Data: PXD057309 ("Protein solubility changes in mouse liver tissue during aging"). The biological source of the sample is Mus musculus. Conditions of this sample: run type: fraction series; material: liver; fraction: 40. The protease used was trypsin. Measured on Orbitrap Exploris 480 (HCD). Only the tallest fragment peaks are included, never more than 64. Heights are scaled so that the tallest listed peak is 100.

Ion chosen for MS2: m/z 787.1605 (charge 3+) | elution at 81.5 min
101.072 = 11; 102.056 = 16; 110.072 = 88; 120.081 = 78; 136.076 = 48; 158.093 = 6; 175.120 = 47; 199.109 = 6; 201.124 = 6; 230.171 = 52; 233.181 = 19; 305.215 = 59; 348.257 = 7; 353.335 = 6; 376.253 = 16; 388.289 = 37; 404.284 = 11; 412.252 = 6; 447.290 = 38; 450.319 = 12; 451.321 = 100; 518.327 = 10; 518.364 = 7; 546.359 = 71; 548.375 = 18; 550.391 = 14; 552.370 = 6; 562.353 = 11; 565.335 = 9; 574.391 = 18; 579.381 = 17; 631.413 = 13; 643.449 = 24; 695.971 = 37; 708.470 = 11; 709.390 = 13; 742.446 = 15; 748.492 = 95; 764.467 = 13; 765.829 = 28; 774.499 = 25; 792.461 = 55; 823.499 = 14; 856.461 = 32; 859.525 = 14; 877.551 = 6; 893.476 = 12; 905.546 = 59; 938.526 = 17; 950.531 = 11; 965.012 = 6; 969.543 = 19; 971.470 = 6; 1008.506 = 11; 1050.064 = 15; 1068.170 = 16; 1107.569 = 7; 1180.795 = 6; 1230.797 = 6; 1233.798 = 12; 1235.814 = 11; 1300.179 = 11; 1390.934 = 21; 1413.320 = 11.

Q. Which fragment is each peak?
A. 120.081 is immonium F, 305.215 is whole tag, 451.321 is y1, 550.391 is y2, 565.335 is b2, 631.413 is internal K[TMTpro]PT, 643.449 is internal PLK[TMTpro], 695.971 is y7²⁺, 709.390 is b4, 748.492 is y4, 765.829 is prec-CH4SO³⁺, 792.461 is b5-CH4SO, 856.461 is b5, 905.546 is b11²⁺, 969.543 is b6, 1180.795 is y5, 1390.934 is y7

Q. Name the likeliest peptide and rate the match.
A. [TMTpro]-M[Oxidation]LSGFIPLK[TMTpro]PTVK[TMTpro], probability 99%

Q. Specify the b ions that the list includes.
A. b2, b4, b5, b6 and b11.

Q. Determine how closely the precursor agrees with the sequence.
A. Computed m/z 787.1583, giving +2.8 ppm error.